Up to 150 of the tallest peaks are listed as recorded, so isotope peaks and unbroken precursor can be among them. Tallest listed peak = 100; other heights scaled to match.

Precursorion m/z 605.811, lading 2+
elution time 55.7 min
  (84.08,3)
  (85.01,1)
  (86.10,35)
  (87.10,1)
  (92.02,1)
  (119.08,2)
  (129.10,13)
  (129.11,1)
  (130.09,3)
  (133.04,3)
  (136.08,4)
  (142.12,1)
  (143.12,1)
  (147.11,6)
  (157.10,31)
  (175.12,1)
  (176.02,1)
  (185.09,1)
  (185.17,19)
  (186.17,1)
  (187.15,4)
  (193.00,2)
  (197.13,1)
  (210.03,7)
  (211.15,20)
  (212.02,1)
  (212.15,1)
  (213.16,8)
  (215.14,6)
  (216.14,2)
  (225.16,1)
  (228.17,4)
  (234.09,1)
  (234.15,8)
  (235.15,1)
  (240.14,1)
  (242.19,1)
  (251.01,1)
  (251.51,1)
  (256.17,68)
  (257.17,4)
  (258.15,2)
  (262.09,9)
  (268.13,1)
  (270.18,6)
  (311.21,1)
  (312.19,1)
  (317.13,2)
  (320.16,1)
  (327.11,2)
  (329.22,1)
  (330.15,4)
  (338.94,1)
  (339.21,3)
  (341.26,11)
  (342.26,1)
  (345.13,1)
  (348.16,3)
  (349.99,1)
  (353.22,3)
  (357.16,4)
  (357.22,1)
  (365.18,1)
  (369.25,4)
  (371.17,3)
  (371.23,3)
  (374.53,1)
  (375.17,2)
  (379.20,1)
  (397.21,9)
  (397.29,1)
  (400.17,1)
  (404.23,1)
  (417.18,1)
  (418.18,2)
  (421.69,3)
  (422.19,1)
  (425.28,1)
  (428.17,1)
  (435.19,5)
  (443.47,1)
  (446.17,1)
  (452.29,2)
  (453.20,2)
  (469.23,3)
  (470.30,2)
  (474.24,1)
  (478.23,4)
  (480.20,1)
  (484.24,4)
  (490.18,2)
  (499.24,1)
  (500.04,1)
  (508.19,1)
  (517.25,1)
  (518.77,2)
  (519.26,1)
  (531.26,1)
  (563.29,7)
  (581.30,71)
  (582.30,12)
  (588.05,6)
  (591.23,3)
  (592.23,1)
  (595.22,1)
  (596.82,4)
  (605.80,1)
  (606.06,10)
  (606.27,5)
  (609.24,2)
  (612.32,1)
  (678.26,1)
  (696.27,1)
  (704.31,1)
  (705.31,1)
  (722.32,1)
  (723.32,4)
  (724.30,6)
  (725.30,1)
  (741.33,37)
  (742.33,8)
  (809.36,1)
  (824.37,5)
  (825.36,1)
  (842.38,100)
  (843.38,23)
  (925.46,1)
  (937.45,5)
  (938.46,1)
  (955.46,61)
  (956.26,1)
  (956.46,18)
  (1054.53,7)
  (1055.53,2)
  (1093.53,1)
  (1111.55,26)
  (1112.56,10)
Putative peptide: VGVITC[+57.0215]PSYSK (prob. 0.99)
Theoretical neutral mass: 1209.6064 Da
Share of listed intensity explained: 86%
Bonds covered: 10 of 10
Neutral mass: 1209.607 Da
Order not shown by the fragments: none
Peak annotations: immonium K-NH3 84.08, immonium L/I 86.10, immonium L/I iso1 87.10, a2 129.10, y1-NH3 130.09, immonium C(cam) 133.04, immonium Y 136.08, y1 147.11, b2 157.10, int. PS 185.09, int. VI-CO 185.17, int. VI-CO iso1 186.17, int. IT-CO 187.15, int. IT-H2O 197.13, int. VI 213.16, int. IT 215.14, y2-H2O 216.14, a3 228.17, int. TC[+57.0215]-CO 234.09, y2 234.15, y2 iso1 235.15, b3 256.17, b3 iso1 257.17, int. TC[+57.0215] 262.09, int. GVI 270.18, int. C[+57.0215]PS-H2O 327.11, int. PSY-H2O 330.15, a4 341.26, a4 iso1 342.26, int. C[+57.0215]PS 345.13, int. PSY 348.16, int. ITC[+57.0215]-H2O 357.16, b4 369.25, y6^2 371.17, int. GVIT 371.23, int. ITC[+57.0215] 375.17, y3-H2O 379.20, y3 397.21, y7^2 421.69, y7^2 iso1 422.19, int. PSYS 435.19, int. TC[+57.0215]PS 446.17, b5-H2O 452.29, y8-H2O^2 469.23, b5 470.30, int. VITC[+57.0215] 474.24, y8^2 478.23, y4 484.24, int. C[+57.0215]PSY 508.19, y9-H2O^2 518.77, y9-H2O^2 iso1 519.26, y5-H2O 563.29, y5 581.30, y5 iso1 582.30, b6-H2O 612.32, y6-H2O 723.32, y6-NH3 724.30, y6-NH3 iso1 725.30, y6 741.33, y6 iso1 742.33, y7-H2O 824.37, y7 842.38, y7 iso1 843.38, y8-H2O 937.45, y8 955.46, y8 iso1 956.46, y9 1054.53, y9 iso1 1055.53, y10-H2O 1093.53, y10 1111.55, y10 iso1 1112.56

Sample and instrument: Cleaved with trypsin. Spectra were acquired on Q Exactive.